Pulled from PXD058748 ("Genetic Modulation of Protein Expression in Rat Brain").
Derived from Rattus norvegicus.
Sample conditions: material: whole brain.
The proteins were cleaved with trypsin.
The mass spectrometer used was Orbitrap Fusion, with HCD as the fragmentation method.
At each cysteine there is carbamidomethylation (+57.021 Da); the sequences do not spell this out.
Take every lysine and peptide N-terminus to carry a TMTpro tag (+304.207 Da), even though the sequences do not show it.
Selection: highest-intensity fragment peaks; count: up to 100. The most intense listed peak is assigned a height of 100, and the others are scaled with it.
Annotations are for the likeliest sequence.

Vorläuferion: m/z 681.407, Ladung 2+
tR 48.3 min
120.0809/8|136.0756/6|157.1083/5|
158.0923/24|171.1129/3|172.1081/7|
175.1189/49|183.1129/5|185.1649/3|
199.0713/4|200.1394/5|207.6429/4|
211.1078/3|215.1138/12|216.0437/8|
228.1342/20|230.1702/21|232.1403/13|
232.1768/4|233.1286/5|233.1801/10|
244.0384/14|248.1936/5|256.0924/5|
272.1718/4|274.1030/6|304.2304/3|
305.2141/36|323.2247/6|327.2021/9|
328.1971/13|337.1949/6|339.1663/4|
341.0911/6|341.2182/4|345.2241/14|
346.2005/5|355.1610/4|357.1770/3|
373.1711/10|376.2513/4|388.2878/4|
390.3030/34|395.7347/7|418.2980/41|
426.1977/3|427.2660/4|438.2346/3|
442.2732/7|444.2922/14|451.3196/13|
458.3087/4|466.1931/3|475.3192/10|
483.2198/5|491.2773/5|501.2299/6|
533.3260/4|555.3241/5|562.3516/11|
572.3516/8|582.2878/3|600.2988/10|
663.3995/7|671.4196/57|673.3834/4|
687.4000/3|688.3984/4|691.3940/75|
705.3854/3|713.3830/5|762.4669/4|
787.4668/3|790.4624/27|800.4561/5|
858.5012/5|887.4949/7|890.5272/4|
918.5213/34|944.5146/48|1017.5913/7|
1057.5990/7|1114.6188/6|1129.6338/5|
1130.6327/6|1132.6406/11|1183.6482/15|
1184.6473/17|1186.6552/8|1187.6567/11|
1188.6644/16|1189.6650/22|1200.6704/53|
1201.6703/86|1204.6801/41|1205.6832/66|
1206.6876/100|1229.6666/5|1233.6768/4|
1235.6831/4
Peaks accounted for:
y(1)	175.1189
y(2)	232.1403
y(3)	345.2241
y(4)	444.2922
y(5)	572.3516
y(6)	671.4196
y(7)	800.4561
y(8)	887.4949
y(9)	944.5146
b(1)	418.2980
b(2)	475.3192
b(3)	562.3516
b(4)	691.3940
b(5)	790.4624
b(6)	918.5213
b(7)	1017.5913
y(1)-H2O	157.1083
y(1)-NH3	158.0923
y(2)-NH3	215.1138
y(3)-NH3	328.1971
y(4)-NH3	427.2660
y(5)-NH3	555.3241
b(4)-H2O	673.3834
a(1)	390.3030
a(4)	663.3995
a(5)	762.4669
a(6)	890.5272
internal GSE-H2O	256.0924
internal GSE	274.1030
internal VQV	327.2021
internal EVQ-H2O	339.1663
internal QVL	341.2182
internal EVQ	357.1770
internal GSEV	373.1711
tag ion	305.2141
Hits: {"IGSEVQVLGR": 0.99}
Modifications: only the fixed ones | Elemental formula: C53[13C]7H105N15[15N]2O18 | Matched intensity: 45% | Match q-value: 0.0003 | Residues whose order the peaks leave open: none